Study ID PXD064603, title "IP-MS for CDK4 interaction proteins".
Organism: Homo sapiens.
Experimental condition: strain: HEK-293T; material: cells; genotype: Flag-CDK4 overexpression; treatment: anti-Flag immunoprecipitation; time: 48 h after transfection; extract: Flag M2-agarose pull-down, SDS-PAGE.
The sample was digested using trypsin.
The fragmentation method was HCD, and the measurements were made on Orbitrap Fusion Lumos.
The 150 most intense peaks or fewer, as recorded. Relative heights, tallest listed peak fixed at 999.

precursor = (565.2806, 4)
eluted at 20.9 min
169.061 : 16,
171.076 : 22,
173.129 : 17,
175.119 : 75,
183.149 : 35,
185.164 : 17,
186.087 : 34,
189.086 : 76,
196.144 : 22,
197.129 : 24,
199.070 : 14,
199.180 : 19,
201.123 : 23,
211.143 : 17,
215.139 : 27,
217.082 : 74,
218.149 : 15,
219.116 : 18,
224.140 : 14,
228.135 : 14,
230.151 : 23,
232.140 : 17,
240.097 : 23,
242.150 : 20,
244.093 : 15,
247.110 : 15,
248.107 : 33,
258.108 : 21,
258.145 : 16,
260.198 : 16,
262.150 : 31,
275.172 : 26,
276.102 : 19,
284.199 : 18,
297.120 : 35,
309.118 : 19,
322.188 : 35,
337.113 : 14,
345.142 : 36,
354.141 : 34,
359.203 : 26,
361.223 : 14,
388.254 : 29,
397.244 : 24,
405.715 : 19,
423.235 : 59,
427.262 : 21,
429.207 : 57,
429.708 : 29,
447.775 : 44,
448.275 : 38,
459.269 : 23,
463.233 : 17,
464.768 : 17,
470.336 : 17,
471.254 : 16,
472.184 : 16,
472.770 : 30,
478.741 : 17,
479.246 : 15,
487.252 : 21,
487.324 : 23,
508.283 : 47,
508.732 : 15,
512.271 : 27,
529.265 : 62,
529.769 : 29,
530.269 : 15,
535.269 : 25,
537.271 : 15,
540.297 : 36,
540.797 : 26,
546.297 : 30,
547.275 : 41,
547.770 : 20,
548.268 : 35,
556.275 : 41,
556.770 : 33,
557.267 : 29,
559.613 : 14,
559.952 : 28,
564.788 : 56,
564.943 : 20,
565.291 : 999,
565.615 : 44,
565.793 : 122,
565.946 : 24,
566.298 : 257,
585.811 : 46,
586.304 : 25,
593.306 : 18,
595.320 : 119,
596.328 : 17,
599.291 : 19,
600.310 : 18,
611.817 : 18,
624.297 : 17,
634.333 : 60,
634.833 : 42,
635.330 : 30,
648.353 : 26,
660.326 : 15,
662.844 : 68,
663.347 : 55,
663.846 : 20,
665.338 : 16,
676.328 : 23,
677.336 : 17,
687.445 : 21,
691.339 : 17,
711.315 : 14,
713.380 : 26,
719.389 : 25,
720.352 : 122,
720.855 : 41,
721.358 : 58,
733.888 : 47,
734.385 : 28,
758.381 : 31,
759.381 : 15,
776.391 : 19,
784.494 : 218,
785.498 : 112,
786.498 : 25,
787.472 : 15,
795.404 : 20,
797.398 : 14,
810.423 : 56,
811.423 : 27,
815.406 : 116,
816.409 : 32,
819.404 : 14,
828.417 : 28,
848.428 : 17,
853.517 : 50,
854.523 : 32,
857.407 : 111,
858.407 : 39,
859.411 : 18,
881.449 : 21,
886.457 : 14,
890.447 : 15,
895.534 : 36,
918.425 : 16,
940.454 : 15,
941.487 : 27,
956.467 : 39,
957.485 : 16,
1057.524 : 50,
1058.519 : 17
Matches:
1. TKEQFGQDGPITVHC(+71.04)SAGVGR (confidence 75%)
2. other (confidence 25%)
Ions assigned:
m/z 720.352: y7
m/z 857.407: y8
m/z 175.119: y1
m/z 662.844: y13^2
m/z 529.265: y10^2
m/z 634.333: y12^2
m/z 721.358: y7 isotope
m/z 429.207: y8^2
m/z 663.347: a6
m/z 1057.524: y10
m/z 585.811: y11^2
m/z 634.833: y12^2 isotope
m/z 858.407: y8 isotope
m/z 956.467: y9
m/z 635.330: y12^2 2nd isotope
m/z 546.297: y6
m/z 429.708: y8^2 isotope
m/z 529.769: y10^2 isotope
m/z 230.151: b2
m/z 459.269: y5
m/z 676.328: b19^3
m/z 487.252: b4
m/z 859.411: y8 2nd isotope
m/z 232.140: y2
m/z 691.339: b6
m/z 478.741: y9^2
m/z 1058.519: y10 isotope
m/z 624.297: b17^3
m/z 479.246: y9^2 isotope
m/z 530.269: y10^2 2nd isotope
m/z 819.404: b7
m/z 228.135: internal AGV